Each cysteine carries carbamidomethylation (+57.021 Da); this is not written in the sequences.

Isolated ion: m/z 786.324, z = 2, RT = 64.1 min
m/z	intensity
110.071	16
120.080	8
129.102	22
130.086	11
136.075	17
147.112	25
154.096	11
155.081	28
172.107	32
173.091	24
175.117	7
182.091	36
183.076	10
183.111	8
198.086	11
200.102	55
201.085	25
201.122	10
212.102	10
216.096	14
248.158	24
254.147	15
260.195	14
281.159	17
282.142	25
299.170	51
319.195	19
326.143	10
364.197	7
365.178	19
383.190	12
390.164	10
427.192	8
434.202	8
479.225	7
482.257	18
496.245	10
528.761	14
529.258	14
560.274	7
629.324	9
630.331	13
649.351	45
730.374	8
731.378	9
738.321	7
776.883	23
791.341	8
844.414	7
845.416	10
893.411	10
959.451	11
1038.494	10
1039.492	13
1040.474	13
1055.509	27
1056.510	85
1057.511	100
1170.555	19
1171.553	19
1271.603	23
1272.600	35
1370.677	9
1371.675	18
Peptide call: AEEDSM(+15.99)EDPYELK
How sure: firm
Molecular formula: C65H98N14O29S
Explained intensity: 17%
Cleavages seen: 5 of 12
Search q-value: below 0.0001
Protein: Protein piccolo (Pclo, Q9QYX7)
Residues: 4038-4050
Protein's organism: Mus musculus
Measured neutral mass: 1570.633 Da
Stretches of unproven order: A1-E2, E3-M6, E7-D8, P9-E11
Assignments: y1-H2O (129.102) | y1-NH3 (130.086) | immonium Y (136.075) | y1 (147.112) | a2 (173.091) | b2-H2O (183.076) | b2 (201.085) | y2 (260.195) | y5 (649.351) | y7 (893.411)

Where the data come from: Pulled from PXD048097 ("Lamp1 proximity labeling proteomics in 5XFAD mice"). The sample was sourced from Mus musculus. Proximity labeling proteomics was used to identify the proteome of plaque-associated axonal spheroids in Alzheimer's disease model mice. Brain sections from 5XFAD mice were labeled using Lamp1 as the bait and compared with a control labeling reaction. Proteins were cut into peptides with trypsin. MS2 spectra: HCD, acquired on Q Exactive.